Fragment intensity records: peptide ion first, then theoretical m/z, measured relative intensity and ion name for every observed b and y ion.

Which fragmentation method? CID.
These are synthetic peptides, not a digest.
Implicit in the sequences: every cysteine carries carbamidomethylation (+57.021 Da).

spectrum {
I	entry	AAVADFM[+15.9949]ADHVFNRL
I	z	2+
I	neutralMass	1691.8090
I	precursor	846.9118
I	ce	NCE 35
m/e,Int.,Ion
242.150,1.49,b(3)
288.203,6.06,y(2)
313.187,2.88,b(4)
402.246,20.62,y(3)
428.214,8.41,b(5)
450.738,0.31,y(7)^2
486.257,2.09,y(8)^2
523.224,0.55,b(10)^2
549.314,100.00,y(4)
559.774,5.74,y(9)^2
575.282,10.27,b(6)
633.308,43.87,y(10)^2
646.292,0.85,b(12)^2
648.383,49.12,y(5)
690.822,24.44,y(11)^2
703.314,0.88,b(13)^2
722.318,8.62,b(7)
726.340,62.01,y(12)^2
775.875,48.46,y(13)^2
781.364,40.48,b(14)^2
785.442,87.99,y(6)
793.355,7.34,b(8)
811.393,7.64,y(14)^2
900.469,41.31,y(7)
908.382,14.39,b(9)
971.506,54.54,y(8)
1045.441,33.86,b(10)
1118.541,31.91,y(9)
1144.509,56.45,b(11)
1265.609,26.56,y(10)
1291.578,20.01,b(12)
1380.636,21.22,y(11)
1405.620,6.29,b(13)
1451.674,11.90,y(12)
1550.742,1.18,y(13)
1621.779,0.03,y(14)
}

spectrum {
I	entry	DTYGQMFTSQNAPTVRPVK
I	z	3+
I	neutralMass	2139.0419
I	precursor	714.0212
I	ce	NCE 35
m/e,Int.,Ion
217.082,2.67,b(2)
246.181,0.76,y(2)
250.171,0.59,y(4)^2
343.234,2.87,y(3)
350.229,1.06,y(6)^2
380.145,2.23,b(3)
398.756,3.93,y(7)^2
434.274,2.62,y(8)^2
437.167,5.26,b(4)
491.296,3.22,y(9)^2
499.335,4.35,y(4)
555.325,8.87,y(10)^2
565.225,4.23,b(5)
598.404,8.73,y(5)
598.841,8.73,y(11)^2
649.365,27.12,y(12)^2
696.266,63.23,b(6)
699.451,14.60,y(6)
722.899,17.42,y(13)^2
788.419,45.07,y(14)^2
796.504,7.80,y(7)
852.448,27.44,y(15)^2
867.541,6.74,y(8)
880.959,100.00,y(16)^2
899.415,5.29,b(16)^2
944.382,1.81,b(8)
947.941,3.05,b(17)^2
962.491,96.04,y(17)^2
981.584,3.74,y(9)
997.475,13.83,b(18)^2
1013.015,1.53,y(18)^2
1031.414,1.46,b(9)
1109.643,0.73,y(10)
1159.472,0.94,b(10)
1196.675,1.91,y(11)
1273.515,0.13,b(11)
1297.722,0.48,y(12)
1344.552,0.65,b(12)
1542.653,0.09,b(14)
}

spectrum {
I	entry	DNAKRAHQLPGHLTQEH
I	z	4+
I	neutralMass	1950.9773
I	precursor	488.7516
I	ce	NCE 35
m/e,Int.,Ion
143.063,0.26,y(2)^2
156.077,11.92,y(1)
207.093,0.17,y(3)^2
215.108,0.79,b(4)^2
230.077,4.86,b(2)
255.461,0.37,y(6)^3
257.616,1.91,y(4)^2
265.140,0.28,b(7)^3
285.119,3.85,y(2)
293.159,0.73,b(5)^2
301.114,0.88,b(3)
306.819,1.06,y(8)^3
314.158,5.76,y(5)^2
328.677,0.56,b(6)^2
344.514,0.68,y(9)^3
345.521,1.00,b(9)^3
382.688,6.37,y(6)^2
387.200,0.34,y(10)^3
397.207,12.12,b(7)^2
411.199,1.50,y(7)^2
413.178,3.65,y(3)
429.209,1.79,b(4)
442.566,52.05,b(12)^3
480.260,100.00,b(13)^3
513.943,42.41,b(14)^3
514.226,42.41,y(4)
516.267,5.41,y(9)^2
517.778,8.78,b(9)^2
551.297,16.33,y(14)^3
566.305,2.39,b(10)^2
574.976,24.84,y(15)^3
585.310,3.83,b(5)
594.815,36.82,b(11)^2
599.643,47.83,b(16)^3
627.310,24.05,y(5)
648.826,1.65,y(11)^2
656.347,0.90,b(6)
663.345,67.24,b(12)^2
719.887,5.38,b(13)^2
762.395,1.09,y(13)^2
764.369,1.44,y(6)
770.411,1.96,b(14)^2
793.406,2.35,b(7)
821.390,1.04,y(7)
834.440,0.83,b(15)^2
898.961,0.09,b(16)^2
918.443,3.13,y(8)
921.465,0.22,b(8)
1031.527,0.30,y(9)
1034.549,0.83,b(9)
1188.623,0.29,b(11)
}

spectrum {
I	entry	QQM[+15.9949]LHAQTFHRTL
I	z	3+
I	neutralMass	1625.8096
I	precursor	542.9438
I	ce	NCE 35
m/e,Int.,Ion
195.129,1.98,y(3)^2
233.150,3.39,y(2)
257.124,6.98,b(2)
263.658,13.31,y(4)^2
337.193,15.56,y(5)^2
363.174,10.84,b(6)^2
389.251,17.10,y(3)
404.160,19.03,b(3)
427.203,16.65,b(7)^2
451.746,22.84,y(7)^2
487.264,100.00,y(8)^2
517.244,20.40,b(4)
526.310,94.73,y(4)
551.261,1.25,b(9)^2
555.794,95.70,y(9)^2
612.336,55.52,y(10)^2
619.790,3.83,b(10)^2
654.303,16.88,b(5)
673.378,25.15,y(5)
685.854,74.56,y(11)^2
697.841,6.46,b(11)^2
725.340,4.26,b(6)
748.365,14.70,b(12)^2
749.883,15.11,y(12)^2
774.426,25.71,y(6)
853.398,3.73,b(7)
902.484,9.19,y(7)
954.446,5.23,b(8)
973.521,4.87,y(8)
1101.515,0.16,b(9)
}

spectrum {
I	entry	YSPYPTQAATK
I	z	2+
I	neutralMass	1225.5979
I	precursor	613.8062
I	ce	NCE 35
m/e,Int.,Ion
248.160,0.13,y(2)
251.103,2.15,b(2)
259.650,0.02,y(5)^2
310.174,0.01,y(6)^2
319.198,0.09,y(3)
348.155,0.38,b(3)
358.701,0.32,y(7)^2
390.235,0.25,y(4)
440.232,0.25,y(8)^2
488.759,100.00,y(9)^2
511.219,2.70,b(4)
518.293,0.07,y(5)
532.275,2.39,y(10)^2
619.341,0.09,y(6)
709.319,0.08,b(6)
716.394,14.78,y(7)
837.378,0.17,b(7)
879.457,1.40,y(8)
908.415,0.12,b(8)
976.510,8.85,y(9)
979.452,0.22,b(9)
1063.542,0.24,y(10)
1080.500,0.22,b(10)
}

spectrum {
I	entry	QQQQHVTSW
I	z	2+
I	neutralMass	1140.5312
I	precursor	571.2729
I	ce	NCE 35
m/e,Int.,Ion
205.097,47.56,y(1)
257.124,7.85,b(2)
292.129,100.00,y(2)
315.156,0.16,y(5)^2
325.654,0.67,b(5)^2
375.188,6.73,b(6)^2
379.185,0.38,y(6)^2
385.183,3.96,b(3)
393.177,27.83,y(3)
425.712,9.28,b(7)^2
443.214,13.51,y(7)^2
469.228,34.18,b(8)^2
492.245,10.25,y(4)
507.244,3.19,y(8)^2
513.242,3.09,b(4)
629.304,19.24,y(5)
650.300,6.18,b(5)
749.369,28.49,b(6)
757.363,8.66,y(6)
850.417,36.43,b(7)
885.421,16.17,y(7)
937.449,11.17,b(8)
1013.480,0.67,y(8)
}

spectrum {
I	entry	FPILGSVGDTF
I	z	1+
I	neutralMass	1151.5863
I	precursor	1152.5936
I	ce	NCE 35
m/e,Int.,Ion
358.213,3.32,b(3)
382.161,0.59,y(3)
439.182,1.68,y(4)
471.297,10.90,b(4)
528.318,12.82,b(5)
538.251,7.62,y(5)
615.350,10.53,b(6)
625.283,5.06,y(6)
682.304,15.64,y(7)
714.419,30.59,b(7)
771.440,7.70,b(8)
795.388,42.36,y(8)
886.467,100.00,b(9)
908.472,4.38,y(9)
987.515,37.11,b(10)
1005.525,13.65,y(10)
}

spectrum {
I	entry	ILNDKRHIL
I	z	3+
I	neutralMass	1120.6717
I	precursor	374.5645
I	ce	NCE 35
m/e,Int.,Ion
132.102,0.75,y(1)
227.175,8.34,b(2)
245.186,0.94,y(2)
269.677,0.22,y(4)^2
333.724,55.47,y(5)^2
341.218,0.94,b(3)
391.238,1.57,y(6)^2
439.254,9.81,b(7)^2
448.259,58.59,y(7)^2
456.245,12.56,b(4)
495.796,7.15,b(8)^2
504.801,100.00,y(8)^2
538.346,0.27,y(4)
584.340,0.05,b(5)
666.441,0.34,y(5)
740.441,0.01,b(6)
781.468,0.11,y(6)
877.500,0.03,b(7)
}

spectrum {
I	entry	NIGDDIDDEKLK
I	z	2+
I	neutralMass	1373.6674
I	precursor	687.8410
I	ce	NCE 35
m/e,Int.,Ion
228.134,11.84,b(2)
260.197,3.57,y(2)
285.156,2.25,b(3)
374.198,0.13,y(6)^2
388.292,4.36,y(3)
400.183,4.63,b(4)
488.253,3.05,y(8)^2
515.210,8.70,b(5)
517.334,15.01,y(4)
545.767,0.73,y(9)^2
574.278,71.88,y(10)^2
614.788,2.02,b(11)^2
628.294,5.51,b(6)
630.820,23.60,y(11)^2
632.361,18.19,y(5)
743.321,7.06,b(7)
747.388,21.59,y(6)
858.348,7.93,b(8)
860.472,25.24,y(7)
975.499,24.07,y(8)
987.390,2.59,b(9)
1090.526,12.41,y(9)
1115.485,4.11,b(10)
1147.548,100.00,y(10)
1228.569,7.64,b(11)
1260.632,0.20,y(11)
}